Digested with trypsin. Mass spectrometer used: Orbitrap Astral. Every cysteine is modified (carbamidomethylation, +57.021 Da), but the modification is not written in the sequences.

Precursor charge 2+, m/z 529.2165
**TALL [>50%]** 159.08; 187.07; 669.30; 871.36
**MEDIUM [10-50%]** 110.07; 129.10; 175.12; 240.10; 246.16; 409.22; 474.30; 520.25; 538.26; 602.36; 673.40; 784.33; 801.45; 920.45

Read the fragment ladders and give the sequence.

The precursor ion at m/z 529.2165 carries charge 2+, so its neutral mass is 1056.418 Da.

Beginning at water plus a proton (19.018), read the y ions from the C-terminus:
y1 175.12: +156.10 = R
y2 246.16: +71.04 = A
y3 409.22: +163.06 = Y
y4 538.26: +129.04 = E
y5 669.30: +131.04 = M
y6 784.33: +115.03 = D
y7 871.36: +87.03 = S
Gap from the last y ion to MH+: 186.07 = possibly W, or A + D, or E + G

Partial sequence: <gap 186.07>SDMEYAR.

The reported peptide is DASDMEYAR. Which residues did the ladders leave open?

The gap of 186.07 is DA, calculated 186.064.
Calculated mass 1056.418 Da; observed 1056.418 Da.

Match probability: 99%
What each peak is: 159.08 a2, 175.12 y1, 187.07 b2, 246.16 y2, 409.22 y3, 520.25 y4-H2O, 538.26 y4, 669.30 y5, 784.33 y6, 871.36 y7